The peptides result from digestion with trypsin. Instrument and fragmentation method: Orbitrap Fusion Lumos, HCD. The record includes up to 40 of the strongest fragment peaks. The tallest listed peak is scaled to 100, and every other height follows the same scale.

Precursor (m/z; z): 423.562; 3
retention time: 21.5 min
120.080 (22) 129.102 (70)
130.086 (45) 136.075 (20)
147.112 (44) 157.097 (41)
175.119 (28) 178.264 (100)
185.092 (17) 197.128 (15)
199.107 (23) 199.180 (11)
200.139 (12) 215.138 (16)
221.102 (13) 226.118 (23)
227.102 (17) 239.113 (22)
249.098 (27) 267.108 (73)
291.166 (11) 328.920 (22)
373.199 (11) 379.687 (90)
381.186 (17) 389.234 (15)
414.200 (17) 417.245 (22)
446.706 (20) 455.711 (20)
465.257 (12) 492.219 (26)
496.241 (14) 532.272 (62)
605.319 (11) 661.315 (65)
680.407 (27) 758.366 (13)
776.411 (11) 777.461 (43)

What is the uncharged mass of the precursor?
1267.664 Da, i.e. (m/z − 1.00728) × 3.

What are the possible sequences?
HEPQPPHSVLK - 0.99

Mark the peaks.
267.11 → b(2)
129.10 → y(1)-H2O
130.09 → y(1)-NH3
147.11 → y(1)
777.46 → y(7)
249.10 → b(2)-H2O
680.41 → y(6)
492.22 → b(4)
239.11 → a(2)
455.71 → b(8)++
446.71 → b(8)-H2O++
215.14 → y(4)-NH3++
389.23 → y(7)++
496.24 → b(9)-H2O++
Probable co-eluting peptide: SPEDLER, 2+, precursor 423.20. Ions: y(1) 175.12, b(2) 185.09, y(3) 417.25, y(4) 532.27, y(5) 661.32, y(6) 758.37